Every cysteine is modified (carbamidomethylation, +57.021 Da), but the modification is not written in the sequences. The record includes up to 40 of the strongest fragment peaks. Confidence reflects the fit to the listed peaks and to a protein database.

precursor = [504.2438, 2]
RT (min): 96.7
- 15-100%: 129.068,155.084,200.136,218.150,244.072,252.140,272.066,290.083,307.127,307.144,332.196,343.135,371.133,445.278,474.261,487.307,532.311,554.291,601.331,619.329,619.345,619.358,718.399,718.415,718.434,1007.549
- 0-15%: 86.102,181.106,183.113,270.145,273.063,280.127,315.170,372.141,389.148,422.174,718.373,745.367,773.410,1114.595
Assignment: ECVSSLNAK (firm)
Calculated monoisotopic mass: 1006.4753 Da | Precursor mass error: -2.3 ppm | Explained intensity: 33% | Bond coverage: 6 of 8 | Observed mass: 1006.473 Da | Order not fixed by the main ion series: E1-C2, A8-K9
Peaks accounted for: 218.15 is y2 | 290.08 is b2 | 315.17 is y3-NH3 | 332.20 is y3 | 389.15 is b3 | 445.28 is y4 | 532.31 is y5 | 601.33 is y6-H2O | 619.35 is y6 | 718.42 is y7

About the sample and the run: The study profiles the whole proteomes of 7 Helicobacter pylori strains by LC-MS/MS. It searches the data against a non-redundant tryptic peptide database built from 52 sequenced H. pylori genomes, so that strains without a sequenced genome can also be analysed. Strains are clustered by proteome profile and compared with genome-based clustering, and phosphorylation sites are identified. Conditions of this sample: organism: Helicobacter pylori. Proteolysis was carried out with trypsin.